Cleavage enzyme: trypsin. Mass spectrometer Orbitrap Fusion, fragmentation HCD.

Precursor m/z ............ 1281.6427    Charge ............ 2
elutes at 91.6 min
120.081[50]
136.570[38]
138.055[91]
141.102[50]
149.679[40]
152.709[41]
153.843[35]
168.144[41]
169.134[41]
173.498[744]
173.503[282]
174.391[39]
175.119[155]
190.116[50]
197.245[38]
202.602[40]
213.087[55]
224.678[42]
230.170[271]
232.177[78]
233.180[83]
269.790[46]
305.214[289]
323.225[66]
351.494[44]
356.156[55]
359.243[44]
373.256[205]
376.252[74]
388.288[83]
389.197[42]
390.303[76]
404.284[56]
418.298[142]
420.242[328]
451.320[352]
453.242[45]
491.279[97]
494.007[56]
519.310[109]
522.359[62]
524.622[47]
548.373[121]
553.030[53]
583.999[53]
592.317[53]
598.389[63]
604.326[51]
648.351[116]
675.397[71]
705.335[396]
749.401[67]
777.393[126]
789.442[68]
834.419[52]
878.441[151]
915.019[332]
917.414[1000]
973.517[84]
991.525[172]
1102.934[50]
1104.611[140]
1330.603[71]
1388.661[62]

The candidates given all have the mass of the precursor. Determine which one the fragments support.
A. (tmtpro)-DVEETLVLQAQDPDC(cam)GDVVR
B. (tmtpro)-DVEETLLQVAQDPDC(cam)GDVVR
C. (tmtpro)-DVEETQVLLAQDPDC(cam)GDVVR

Candidate B, (tmtpro)-DVEETLLQVAQDPDC(cam)GDVVR. Compare the matched b and y ions: 10 for A, 12 for B and 9 for C.

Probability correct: 0.99
What each peak is:
917.414	y8
705.335	y6
420.242	b1
305.214	cleaved tag
373.256	y3
991.525	b6
175.119	y1
878.441	b5
1104.611	b7
777.393	b4
648.351	b3
519.310	b2
973.517	b6-H2O
1330.603	y12
749.401	a4